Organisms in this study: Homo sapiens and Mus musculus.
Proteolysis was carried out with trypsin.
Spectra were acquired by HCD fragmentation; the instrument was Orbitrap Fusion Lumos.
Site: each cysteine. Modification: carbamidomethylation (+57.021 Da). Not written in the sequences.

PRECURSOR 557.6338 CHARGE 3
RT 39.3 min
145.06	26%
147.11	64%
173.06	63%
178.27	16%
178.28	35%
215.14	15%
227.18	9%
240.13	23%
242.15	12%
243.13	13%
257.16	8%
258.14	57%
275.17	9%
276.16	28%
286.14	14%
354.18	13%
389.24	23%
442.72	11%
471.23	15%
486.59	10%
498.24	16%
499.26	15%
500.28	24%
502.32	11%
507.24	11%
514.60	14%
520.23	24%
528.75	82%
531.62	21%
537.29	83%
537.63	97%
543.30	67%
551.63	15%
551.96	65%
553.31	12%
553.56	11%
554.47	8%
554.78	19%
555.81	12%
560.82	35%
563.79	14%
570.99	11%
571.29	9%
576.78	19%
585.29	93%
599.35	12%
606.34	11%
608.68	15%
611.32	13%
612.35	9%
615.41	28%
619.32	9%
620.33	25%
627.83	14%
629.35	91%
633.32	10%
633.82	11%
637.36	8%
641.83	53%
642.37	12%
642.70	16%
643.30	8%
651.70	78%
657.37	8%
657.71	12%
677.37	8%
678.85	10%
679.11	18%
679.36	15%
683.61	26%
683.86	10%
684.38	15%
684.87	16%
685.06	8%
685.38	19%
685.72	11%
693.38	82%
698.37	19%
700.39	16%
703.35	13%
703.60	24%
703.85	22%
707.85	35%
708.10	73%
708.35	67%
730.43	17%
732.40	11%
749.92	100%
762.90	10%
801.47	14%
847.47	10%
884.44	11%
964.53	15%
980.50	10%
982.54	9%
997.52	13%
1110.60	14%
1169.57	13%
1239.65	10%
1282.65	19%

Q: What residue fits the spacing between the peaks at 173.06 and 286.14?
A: The gap comes to 113.08. The residue that fits is leucine or isoleucine (L/I), residue mass 113.08.

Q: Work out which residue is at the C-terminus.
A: K, lysine.

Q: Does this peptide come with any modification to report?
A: Yes, namely carbamylation on the N-terminus.

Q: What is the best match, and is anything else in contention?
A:
- [Carbamyl]-ELQHRYADLLLEK 0.90

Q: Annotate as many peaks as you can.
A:
a1	145.06
y1	147.11
b1	173.06
int(LE-CO)	215.14
int(LL)	227.18
int(LQ)	242.15
int(LE)	243.13
a2	258.14
y2	276.16
b2	286.14
b5 2+	354.18
y3	389.24
b7 2+	471.23
y12 3+	500.28
y4	502.32
b8-NH3 2+	520.23
b8 2+	528.75
prec-H2O 3+	551.63
prec-NH3 3+	551.96
y9 2+	560.82
b9-NH3 2+	576.78
b9 2+	585.29
y5	615.41
y10 2+	629.35
b10-NH3 2+	633.32
b10-NH3 2+ isotope	633.82
b10 2+	641.83
y11-H2O 2+	684.38
y11-NH3 2+	684.87
y11-NH3 2+ isotope	685.38
y11 2+	693.38
b11 2+	698.37
y6	730.43
y12 2+	749.92
b12 2+	762.90
y7	801.47
y8	964.53
b9	1169.57
b10	1282.65